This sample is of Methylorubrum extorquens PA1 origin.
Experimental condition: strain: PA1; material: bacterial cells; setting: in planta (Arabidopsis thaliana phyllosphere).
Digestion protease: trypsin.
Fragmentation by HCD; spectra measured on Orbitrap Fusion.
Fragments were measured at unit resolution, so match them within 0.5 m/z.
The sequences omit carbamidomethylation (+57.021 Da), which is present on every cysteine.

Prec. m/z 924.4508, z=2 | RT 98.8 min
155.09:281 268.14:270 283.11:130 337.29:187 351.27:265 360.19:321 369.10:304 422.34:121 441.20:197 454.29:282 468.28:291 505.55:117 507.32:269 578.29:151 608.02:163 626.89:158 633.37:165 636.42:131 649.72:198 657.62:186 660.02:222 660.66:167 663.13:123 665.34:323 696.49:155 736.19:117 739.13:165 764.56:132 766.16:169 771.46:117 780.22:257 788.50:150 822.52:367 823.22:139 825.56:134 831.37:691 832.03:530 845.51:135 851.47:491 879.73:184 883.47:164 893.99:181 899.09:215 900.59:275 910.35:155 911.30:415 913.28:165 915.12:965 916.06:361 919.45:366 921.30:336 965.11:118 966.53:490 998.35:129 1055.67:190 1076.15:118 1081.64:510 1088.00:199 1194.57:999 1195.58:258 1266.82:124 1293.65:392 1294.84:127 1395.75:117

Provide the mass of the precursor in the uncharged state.
1846.887 Da, calculated as (m/z − 1.00728) × 2.

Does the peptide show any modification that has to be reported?
No reportable modification.

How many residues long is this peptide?
Its length is 17 residues.

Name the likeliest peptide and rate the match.
1. DAPGLTVIDDWSAFGQR: 0.99

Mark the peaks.
1194.57 (y10); 915.12 (precursor-H2O²⁺); 831.37 (y15²⁺); 1081.64 (y9); 851.47 (y7); 966.53 (y8); 1293.65 (y11); 665.34 (y6); 360.19 (y3); 454.29 (b5); 507.32 (y4); 1195.58 (y10 13C); 578.29 (y5); 636.42 (b7-H2O); 1294.84 (y11 13C)

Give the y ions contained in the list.
y3, y4, y5, y6, y7, y8, y9, y10, y11 and y15.

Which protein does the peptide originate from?
SfnB family sulfur acquisition oxidoreductase (KEC54_20650, A0AAX3WD66), residues 207 to 223; number of other genes with the same peptide: 1.